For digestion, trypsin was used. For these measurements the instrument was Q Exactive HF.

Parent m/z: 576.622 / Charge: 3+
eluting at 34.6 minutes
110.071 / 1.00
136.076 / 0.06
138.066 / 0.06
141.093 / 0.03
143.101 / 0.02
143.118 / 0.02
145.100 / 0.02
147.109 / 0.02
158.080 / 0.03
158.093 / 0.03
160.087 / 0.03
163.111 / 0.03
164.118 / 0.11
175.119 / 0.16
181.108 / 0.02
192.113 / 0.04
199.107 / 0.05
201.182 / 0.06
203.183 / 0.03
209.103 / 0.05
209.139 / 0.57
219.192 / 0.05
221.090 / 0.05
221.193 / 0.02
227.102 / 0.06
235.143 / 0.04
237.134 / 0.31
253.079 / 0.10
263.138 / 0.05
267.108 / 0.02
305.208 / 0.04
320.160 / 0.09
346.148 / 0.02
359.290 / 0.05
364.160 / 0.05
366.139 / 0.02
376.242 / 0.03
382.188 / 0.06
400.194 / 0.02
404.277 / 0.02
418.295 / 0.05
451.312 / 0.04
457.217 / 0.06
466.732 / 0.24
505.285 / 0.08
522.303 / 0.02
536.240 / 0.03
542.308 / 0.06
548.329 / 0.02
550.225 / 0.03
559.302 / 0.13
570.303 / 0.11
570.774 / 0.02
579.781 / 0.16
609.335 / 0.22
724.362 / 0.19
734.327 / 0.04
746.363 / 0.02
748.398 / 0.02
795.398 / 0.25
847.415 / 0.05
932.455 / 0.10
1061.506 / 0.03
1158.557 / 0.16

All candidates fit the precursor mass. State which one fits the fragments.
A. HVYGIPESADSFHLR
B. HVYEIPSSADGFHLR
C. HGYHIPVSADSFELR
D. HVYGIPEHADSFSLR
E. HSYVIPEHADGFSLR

HVYGIPEHADSFSLR, labeled D.

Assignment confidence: 99%
Fragment annotation:
- imm(H), 110.071
- imm(Y), 136.076
- y1-17, 158.093
- y1, 175.119
- internal-HA-28, 181.108
- internal-PE-28, 199.107
- internal-HA, 209.103
- a2, 209.139
- internal-YG, 221.090
- internal-PE, 227.102
- internal-VY-28, 235.143
- b2, 237.134
- internal-VY, 263.138
- internal-EH, 267.108
- internal-VYG, 320.160
- internal-PEH-18, 346.148
- internal-PEH, 364.160
- b3-18, 382.188
- b3, 400.194
- b4, 457.217
- y8^2, 466.732
- y4, 522.303
- a5, 542.308
- internal-PEHAD, 550.225
- b5, 570.303
- y10-18^2, 570.774
- y10^2, 579.781
- y5, 609.335
- y6, 724.362
- y13^2, 746.363
- y7, 795.398
- y8, 932.455
- y9, 1061.506
- y10, 1158.557